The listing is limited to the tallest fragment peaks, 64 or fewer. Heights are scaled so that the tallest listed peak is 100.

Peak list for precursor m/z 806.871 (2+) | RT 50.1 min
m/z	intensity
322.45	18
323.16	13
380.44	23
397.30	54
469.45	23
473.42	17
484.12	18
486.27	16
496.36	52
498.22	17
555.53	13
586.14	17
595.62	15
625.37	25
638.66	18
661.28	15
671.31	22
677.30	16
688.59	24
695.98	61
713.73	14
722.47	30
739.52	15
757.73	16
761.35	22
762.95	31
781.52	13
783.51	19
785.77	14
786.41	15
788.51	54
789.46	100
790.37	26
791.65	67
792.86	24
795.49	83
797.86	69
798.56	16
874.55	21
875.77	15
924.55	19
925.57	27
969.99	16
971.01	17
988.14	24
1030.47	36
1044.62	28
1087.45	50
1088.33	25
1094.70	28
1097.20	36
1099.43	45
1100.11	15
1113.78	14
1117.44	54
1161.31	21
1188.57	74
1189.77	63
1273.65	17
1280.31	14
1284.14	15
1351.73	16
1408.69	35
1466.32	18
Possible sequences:
- GFGYTYEGLEYWK | 0.99
Modifications: none | Chemical formula: C79H101N15O22 | Matched intensity: 38% | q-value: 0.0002 | Neutral mass: 1611.727 Da | Residues the ladder does not order: G1-F2, G8-L9, Y11-K13
Peak annotations:
ion	m/z
y6	795.49
y9	1188.57
p-H2O 2+	797.86
y9 isotope	1189.77
a4	397.30
b10	1117.44
y3	496.36
y8	1087.45
b10-H2O	1099.43
y11	1408.69
y8 isotope	1088.33
y4	625.37
b6-H2O	671.31
y7	924.55
a5	498.22
y10	1351.73

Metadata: The sample originates from Verticillium longisporum. Experimental condition: strain: Vl43; material: culture supernatant (exoproteome); medium: simulated xylem medium; time: 4 days in test medium after 4 days pre-culture. Digested with trypsin. Mass spectrometer LTQ Orbitrap Velos, fragmentation CID. Fragment tolerance: 0.5 m/z.